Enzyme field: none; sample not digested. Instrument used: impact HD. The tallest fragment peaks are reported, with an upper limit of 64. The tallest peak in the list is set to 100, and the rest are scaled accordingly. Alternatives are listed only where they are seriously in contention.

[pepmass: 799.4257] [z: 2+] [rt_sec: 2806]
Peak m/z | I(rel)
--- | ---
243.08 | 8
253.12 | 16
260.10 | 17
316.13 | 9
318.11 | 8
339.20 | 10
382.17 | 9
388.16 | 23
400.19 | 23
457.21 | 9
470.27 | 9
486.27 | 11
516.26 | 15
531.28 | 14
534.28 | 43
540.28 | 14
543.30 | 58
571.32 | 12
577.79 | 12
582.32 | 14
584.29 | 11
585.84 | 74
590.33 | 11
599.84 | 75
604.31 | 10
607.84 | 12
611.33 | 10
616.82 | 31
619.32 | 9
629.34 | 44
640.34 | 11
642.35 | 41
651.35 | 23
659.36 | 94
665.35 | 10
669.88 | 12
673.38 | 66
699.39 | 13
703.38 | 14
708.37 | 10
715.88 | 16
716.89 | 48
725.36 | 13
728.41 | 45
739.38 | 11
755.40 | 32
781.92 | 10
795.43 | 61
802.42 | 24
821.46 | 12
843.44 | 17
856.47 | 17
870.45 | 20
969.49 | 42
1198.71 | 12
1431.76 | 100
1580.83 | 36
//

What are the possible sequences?
MQQKLVDKNIFSF
Probability: 99%

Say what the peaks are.
y2 (253.12), y3 (400.19), y6 (755.40), y7 (870.45), y8 (969.49), y11++ (669.88), b2 (260.10), b3 (388.16), b4 (516.26), b5 (629.34), b6 (728.41), b7 (843.44), b8++ (486.27), b9++ (543.30), b10++ (599.84), b11++ (673.38), b12++ (716.89), y3-H2O (382.17), b2-NH3 (243.08), b5-H2O (611.33), b9-H2O++ (534.28), b12-NH3++ (708.37)

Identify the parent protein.
Cathepsin D (Cadr_000030493, A0A5N4BY99), residues 217 to 229.

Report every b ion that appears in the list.
b2, b3, b4, b5, b6, b7, b8, b9, b10, b11 and b12.